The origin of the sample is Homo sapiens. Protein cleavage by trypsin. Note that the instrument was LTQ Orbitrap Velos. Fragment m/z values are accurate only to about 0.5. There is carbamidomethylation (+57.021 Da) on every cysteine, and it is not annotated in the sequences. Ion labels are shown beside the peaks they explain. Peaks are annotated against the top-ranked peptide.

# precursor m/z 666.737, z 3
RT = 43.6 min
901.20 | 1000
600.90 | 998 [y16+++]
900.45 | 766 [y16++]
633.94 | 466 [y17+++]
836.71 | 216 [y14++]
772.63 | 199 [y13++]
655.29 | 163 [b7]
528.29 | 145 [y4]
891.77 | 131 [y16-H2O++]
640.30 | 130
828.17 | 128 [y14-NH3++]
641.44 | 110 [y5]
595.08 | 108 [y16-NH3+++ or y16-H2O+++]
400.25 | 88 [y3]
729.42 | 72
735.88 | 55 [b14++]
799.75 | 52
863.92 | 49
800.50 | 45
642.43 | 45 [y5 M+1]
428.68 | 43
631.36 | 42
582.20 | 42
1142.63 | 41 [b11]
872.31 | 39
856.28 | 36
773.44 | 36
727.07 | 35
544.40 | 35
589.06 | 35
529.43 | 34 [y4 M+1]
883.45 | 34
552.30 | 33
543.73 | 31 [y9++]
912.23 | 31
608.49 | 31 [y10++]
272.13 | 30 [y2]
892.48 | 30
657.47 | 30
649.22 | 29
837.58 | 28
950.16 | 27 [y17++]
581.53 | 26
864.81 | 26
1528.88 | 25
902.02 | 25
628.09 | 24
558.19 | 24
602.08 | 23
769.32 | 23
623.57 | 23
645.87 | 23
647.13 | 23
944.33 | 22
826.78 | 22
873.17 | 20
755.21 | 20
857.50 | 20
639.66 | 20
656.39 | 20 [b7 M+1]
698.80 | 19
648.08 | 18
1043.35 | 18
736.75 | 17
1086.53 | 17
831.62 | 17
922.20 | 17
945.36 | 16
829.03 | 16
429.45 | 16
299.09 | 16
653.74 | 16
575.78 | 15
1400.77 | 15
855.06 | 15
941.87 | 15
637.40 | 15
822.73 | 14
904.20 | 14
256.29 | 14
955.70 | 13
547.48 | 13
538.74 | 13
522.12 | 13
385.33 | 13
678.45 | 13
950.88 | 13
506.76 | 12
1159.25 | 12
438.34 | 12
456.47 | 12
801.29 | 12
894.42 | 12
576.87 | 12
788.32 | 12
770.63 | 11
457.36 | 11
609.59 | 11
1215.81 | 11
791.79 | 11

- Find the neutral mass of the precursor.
  Multiplying (m/z − 1.00728) by 3 gives a neutral mass of 1997.189 Da.

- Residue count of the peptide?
  It contains 18 residues.

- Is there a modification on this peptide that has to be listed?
  None.

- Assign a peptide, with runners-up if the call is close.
  1. VVGAQSLKEMVSKLKKPR 0.99